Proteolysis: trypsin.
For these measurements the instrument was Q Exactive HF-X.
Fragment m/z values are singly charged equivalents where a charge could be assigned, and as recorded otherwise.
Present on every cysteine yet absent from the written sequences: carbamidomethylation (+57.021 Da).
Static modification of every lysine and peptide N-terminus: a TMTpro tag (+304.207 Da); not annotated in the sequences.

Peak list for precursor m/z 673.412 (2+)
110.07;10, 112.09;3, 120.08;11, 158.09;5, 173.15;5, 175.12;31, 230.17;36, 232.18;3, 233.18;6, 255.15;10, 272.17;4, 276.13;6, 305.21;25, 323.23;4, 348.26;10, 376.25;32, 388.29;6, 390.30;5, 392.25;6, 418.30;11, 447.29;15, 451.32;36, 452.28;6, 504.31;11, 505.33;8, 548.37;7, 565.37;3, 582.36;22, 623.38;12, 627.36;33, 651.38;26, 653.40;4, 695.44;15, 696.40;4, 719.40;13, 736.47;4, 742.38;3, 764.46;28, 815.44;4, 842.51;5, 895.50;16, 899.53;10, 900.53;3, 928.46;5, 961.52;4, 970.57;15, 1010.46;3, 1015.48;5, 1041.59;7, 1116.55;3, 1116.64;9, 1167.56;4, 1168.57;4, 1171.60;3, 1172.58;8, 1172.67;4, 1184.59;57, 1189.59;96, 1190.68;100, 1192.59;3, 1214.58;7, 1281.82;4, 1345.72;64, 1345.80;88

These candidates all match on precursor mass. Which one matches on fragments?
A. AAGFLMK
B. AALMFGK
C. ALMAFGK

A fits best.

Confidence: 99%
Annotated peaks: precursor = 1345.80, y1 = 451.32, b1 = 376.25, b5 = 764.46, b4 = 651.38, tag ion = 305.21, y2 = 582.36, b6 = 895.50, y6 = 970.57, y3 = 695.44, b2 = 447.29, a4 = 623.38, F immonium = 120.08, b3 = 504.31, y5 = 899.53, a1 = 348.26, internal AGF = 276.13, y4 = 842.51, a5 = 736.47, y5 13C = 900.53